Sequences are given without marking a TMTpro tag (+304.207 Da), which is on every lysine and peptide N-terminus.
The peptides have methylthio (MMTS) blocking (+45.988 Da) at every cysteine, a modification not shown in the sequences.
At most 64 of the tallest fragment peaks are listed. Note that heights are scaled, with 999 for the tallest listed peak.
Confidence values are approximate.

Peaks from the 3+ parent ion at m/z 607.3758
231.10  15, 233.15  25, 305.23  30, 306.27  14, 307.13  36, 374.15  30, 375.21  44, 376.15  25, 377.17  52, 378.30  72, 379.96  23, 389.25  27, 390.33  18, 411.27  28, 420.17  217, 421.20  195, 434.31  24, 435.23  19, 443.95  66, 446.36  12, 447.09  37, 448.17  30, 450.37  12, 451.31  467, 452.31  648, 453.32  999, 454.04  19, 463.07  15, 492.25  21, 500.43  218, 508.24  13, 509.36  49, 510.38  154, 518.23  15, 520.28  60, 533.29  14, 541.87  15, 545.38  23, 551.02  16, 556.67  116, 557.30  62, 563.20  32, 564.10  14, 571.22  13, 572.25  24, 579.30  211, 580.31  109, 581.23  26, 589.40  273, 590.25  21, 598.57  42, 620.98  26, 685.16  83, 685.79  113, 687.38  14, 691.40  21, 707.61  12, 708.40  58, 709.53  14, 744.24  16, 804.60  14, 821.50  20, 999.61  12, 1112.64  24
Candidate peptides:
* APTIAQLLQEK (85%)
Chemical formula: C70[13C]14H144N16[15N]4O23 | Calculated monoisotopic mass: 1819.1064 Da | Precursor error: -0.5 ppm | Bonds covered: 6 of 10 | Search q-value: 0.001 | Source protein: Chromodomain-helicase-DNA-binding protein 6 (CHD6, Q8TD26) | Order taken from the database: A1-A5
What each peak is: 451.31 (y1) | 500.43 (b7++) | 556.67 (b8++) | 685.79 (b10++) | 443.95 (b6++) | 708.40 (y3) | 411.27 (y4++) | 620.98 (b9++) | 434.31 (y1-NH3) | 1112.64 (b8) | 379.96 (b5++) | 691.40 (y3-NH3) | 821.50 (y4) | 709.53 (y3 isotope) | 999.61 (b7)

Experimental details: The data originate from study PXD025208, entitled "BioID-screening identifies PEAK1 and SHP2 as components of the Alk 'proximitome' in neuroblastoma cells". This one is from Homo sapiens. Sample details: strain: neuroblastoma cell line expressing inducible ALK-BirA*; material: cells; extract: streptavidin pull-down of biotinylated proteins. Proteolytic enzyme: trypsin. Instrument: Orbitrap Fusion Lumos, CID. Expect fragment mass errors of up to 0.5 m/z.